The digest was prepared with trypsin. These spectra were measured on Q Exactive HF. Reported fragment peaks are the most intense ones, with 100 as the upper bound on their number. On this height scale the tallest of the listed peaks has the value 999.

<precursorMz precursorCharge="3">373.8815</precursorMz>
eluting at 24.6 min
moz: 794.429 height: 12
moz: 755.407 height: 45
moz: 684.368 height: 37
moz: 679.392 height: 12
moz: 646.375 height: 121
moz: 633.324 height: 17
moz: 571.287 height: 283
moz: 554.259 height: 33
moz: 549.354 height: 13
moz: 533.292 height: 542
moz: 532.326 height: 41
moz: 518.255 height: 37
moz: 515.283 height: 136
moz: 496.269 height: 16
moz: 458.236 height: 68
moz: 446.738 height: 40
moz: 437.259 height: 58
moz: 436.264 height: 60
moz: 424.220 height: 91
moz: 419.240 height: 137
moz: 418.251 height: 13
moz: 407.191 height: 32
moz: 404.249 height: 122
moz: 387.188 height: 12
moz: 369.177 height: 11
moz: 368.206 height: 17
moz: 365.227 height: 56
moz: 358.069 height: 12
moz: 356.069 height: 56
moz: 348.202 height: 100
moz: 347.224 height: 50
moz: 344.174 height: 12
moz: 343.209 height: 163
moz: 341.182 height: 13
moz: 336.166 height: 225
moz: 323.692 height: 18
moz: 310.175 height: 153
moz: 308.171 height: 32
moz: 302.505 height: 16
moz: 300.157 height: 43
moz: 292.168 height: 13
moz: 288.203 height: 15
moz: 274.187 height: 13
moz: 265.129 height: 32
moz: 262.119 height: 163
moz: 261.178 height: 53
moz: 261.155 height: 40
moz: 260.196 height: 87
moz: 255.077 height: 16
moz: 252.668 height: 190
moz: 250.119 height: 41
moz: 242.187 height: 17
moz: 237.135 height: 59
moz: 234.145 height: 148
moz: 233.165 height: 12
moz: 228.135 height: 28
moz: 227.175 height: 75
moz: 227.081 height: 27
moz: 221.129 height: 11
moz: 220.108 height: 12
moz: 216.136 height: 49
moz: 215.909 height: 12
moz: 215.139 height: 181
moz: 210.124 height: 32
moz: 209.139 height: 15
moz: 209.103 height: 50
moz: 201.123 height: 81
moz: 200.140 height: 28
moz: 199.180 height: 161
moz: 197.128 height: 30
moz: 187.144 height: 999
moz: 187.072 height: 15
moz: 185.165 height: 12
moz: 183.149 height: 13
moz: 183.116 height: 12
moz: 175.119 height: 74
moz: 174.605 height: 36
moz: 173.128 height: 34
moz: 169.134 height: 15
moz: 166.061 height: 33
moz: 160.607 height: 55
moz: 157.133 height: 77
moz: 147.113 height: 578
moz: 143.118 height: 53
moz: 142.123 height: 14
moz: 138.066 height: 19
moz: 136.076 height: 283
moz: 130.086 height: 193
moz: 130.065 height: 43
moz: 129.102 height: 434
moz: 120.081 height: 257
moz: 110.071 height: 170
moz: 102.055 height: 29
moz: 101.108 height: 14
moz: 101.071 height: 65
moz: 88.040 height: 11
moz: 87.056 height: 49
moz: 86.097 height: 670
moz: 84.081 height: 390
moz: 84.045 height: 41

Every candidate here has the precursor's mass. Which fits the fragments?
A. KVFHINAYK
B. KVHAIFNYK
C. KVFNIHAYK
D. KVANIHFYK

Final answer: B, KVHAIFNYK. Looking at matched b and y ions, we get 4 for A, 12 for B, 4 for C and 4 for D.

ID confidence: 99%
Fragment assignments: 147.11: y1, 310.18: y2, 424.22: y3, 571.29: y4, 684.37: y5, 755.41: y6, 446.74: y7²⁺, 496.27: y8²⁺, 365.23: b3, 183.12: b3²⁺, 436.26: b4, 549.35: b5, 129.10: y1-H2O, 130.09: y1-NH3, 292.17: y2-H2O, 407.19: y3-NH3, 554.26: y4-NH3, 348.20: b3-NH3, 174.61: b3-NH3²⁺, 418.25: b4-H2O, 419.24: b4-NH3, 210.12: b4-NH3²⁺, 532.33: b5-NH3, 679.39: b6-NH3, 101.11: a1, 368.21: prec-NH3³⁺, 308.17: int(VHA), 84.08: Imm-K-NH3, 86.10: Imm-L/I, 87.06: Imm-N, 110.07: Imm-H, 120.08: Imm-F, 136.08: Imm-Y